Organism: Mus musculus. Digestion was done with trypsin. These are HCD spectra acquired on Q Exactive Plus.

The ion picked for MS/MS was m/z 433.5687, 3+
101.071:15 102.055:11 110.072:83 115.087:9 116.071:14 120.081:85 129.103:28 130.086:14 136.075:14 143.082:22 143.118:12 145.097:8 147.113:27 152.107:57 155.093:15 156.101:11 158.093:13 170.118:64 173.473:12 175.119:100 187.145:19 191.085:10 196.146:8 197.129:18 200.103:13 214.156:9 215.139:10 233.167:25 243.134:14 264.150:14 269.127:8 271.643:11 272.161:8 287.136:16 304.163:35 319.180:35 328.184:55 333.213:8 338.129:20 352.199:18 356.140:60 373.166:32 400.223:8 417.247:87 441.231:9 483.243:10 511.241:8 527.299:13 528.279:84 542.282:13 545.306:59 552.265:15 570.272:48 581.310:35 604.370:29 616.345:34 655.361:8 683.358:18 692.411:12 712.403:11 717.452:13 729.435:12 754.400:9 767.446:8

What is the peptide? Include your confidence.
SMHK[+86.0368]LAQLER, 0.90

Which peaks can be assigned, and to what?
101.071 -> imm. Q, 102.055 -> imm. E, 110.072 -> imm. H, 158.093 -> y1-NH3, 175.119 -> y1, 191.085 -> a2, 200.103 -> int AQ, 215.139 -> int LE-CO, 243.134 -> int LE, 264.150 -> y4-H2O²⁺, 287.136 -> y2-NH3, 304.163 -> y2, 338.129 -> b3-H2O, 352.199 -> int HK[+86.0368], 356.140 -> b3, 400.223 -> y3-NH3, 417.247 -> y3, 483.243 -> int MHK[+86.0368], 527.299 -> y4-H2O, 528.279 -> y4-NH3, 542.282 -> a4, 545.306 -> y4, 552.265 -> b4-H2O, 570.272 -> b4, 616.345 -> y5, 655.361 -> a5, 683.358 -> b5, 712.403 -> y6-NH3, 729.435 -> y6, 754.400 -> b6